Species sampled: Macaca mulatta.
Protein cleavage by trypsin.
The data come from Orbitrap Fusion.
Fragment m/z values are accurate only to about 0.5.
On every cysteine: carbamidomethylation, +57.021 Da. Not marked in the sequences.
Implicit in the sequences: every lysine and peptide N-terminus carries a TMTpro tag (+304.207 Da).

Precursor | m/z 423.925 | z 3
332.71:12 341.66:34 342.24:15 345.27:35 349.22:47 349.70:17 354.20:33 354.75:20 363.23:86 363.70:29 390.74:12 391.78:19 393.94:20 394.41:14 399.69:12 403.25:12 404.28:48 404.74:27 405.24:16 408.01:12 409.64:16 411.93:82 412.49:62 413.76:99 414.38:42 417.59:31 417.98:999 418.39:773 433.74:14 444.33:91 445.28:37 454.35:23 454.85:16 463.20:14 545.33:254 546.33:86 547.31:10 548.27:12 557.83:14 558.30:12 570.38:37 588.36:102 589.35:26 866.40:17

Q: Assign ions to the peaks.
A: y3 at 345.27, y4 at 444.33, y5 at 545.33, y6 2+ at 341.66, b1 at 404.28, b3 at 588.36, b4 2+ at 363.23, b5 2+ at 413.76, b3-H2O at 570.38, b4-H2O 2+ at 354.20, b5-H2O 2+ at 404.74, b6-H2O 2+ at 454.35, prec-H2O 3+ at 417.98, y4 isotope at 445.28, y5 isotope at 546.33, b3 isotope at 589.35

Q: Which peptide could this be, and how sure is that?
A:
- VPSHTVVAR (confidence 0.99)

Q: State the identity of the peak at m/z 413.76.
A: m/z 413.76 is b5 2+: the first 5 residues (VPSHT), charge 2+.

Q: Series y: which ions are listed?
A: y3, y4, y5 and y6.

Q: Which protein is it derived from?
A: Serotransferrin (TF, F7DHR8), residues 265 to 273; number of other genes with the same peptide: 1.

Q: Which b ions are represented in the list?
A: b1, b3, b4 and b5.